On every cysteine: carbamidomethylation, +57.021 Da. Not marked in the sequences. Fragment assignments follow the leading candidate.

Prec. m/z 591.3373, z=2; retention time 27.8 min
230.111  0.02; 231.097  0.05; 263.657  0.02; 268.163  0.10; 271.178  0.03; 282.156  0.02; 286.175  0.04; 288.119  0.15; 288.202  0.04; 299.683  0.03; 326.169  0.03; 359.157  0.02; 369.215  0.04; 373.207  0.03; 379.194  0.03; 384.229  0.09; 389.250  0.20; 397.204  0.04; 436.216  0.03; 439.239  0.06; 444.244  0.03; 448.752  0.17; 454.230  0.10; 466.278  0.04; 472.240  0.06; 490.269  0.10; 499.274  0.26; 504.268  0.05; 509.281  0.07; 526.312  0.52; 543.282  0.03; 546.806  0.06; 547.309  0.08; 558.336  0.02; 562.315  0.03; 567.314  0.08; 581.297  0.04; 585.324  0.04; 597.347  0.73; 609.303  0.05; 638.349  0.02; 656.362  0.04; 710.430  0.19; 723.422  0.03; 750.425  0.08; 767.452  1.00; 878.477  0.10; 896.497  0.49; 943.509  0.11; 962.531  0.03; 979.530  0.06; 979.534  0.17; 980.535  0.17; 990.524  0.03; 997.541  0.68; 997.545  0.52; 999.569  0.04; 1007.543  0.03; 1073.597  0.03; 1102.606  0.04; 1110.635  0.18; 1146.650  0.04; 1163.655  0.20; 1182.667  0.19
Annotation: 767.45 y(7) | 597.35 y(5) | 997.54 y(9) | 526.31 y(4) | 896.50 y(8) | 499.27 y(9)^2 | 389.25 y(3) | 710.43 y(6) | 1110.64 y(10) | 448.75 y(8)^2 | 288.12 internal TEG | 490.27 y(9)-18^2 | 454.23 b(5)-18 | 878.48 y(8)-18 | 268.16 b(3)-18 | 384.23 y(7)^2 | 750.43 y(7)-17 | 547.31 y(10)-18^2 M+1 | 567.31 b(6)-18 | 509.28 y(4)-17 | 546.81 y(10)-18^2 | 979.53 y(9)-18 | 472.24 b(5) | 231.10 internal TE | 286.18 b(3) | 288.20 y(2) | 397.20 b(4)-18 | 656.36 b(7) | 585.32 b(6) | 271.18 y(2)-17 | 1007.54 b(10) | 444.24 a(5) | 638.35 b(7)-18
Proposed sequence: ALTEGLAHTLR (99%)
Intensity explained: 73%; Bond coverage: 10 of 10; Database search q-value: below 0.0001; Protein: Short chain dehydrogenase (CCNA_03799, A0A0H3CG21); Protein positions: 191-201; Protein's organism: Caulobacter vibrioides; Residues whose order the peaks leave open: none

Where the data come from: In terms of species, the sample is from Caulobacter vibrioides NA1000. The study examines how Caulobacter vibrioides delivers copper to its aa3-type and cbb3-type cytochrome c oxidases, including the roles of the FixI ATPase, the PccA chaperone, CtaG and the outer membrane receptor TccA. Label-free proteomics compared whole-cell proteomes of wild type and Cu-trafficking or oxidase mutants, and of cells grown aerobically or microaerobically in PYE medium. The sample: strain: NA1000; material: whole cells. Digestion was done with trypsin. The instrument was timsTOF Pro.